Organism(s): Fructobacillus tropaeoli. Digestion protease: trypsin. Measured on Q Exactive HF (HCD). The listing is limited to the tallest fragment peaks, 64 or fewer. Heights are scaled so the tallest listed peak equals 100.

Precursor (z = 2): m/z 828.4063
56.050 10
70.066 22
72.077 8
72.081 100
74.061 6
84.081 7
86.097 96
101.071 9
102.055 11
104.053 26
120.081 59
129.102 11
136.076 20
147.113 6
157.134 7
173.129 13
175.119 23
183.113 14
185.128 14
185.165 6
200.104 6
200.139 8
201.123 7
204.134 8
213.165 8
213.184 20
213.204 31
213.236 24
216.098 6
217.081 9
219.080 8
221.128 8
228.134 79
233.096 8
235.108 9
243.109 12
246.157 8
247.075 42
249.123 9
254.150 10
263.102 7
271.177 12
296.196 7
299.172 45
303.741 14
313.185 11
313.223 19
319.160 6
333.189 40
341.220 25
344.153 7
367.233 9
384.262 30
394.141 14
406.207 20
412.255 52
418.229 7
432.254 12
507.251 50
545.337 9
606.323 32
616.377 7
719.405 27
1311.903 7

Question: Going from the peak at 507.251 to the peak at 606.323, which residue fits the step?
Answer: Peak-to-peak difference 99.072; matches valine (V), residue mass 99.068.

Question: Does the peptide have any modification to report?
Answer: No modifications to list.

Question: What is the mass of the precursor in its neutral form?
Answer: A neutral mass of 1654.798 Da follows from (m/z − 1.00728) × 2.

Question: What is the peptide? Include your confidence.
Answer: MDFTNQTVLVTGSSR - 0.99

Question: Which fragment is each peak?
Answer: 175.119 is y1; 406.207 is y4; 507.251 is y5; 606.323 is y6; 719.405 is y7; 247.075 is b2; 394.141 is b3; 219.080 is a2; 344.153 is internal TNQ; 72.081 is Imm-V; 74.061 is Imm-T; 86.097 is Imm-L/I; 101.071 is Imm-Q; 104.053 is Imm-M; 120.081 is Imm-F

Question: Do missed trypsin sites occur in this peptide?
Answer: There are none.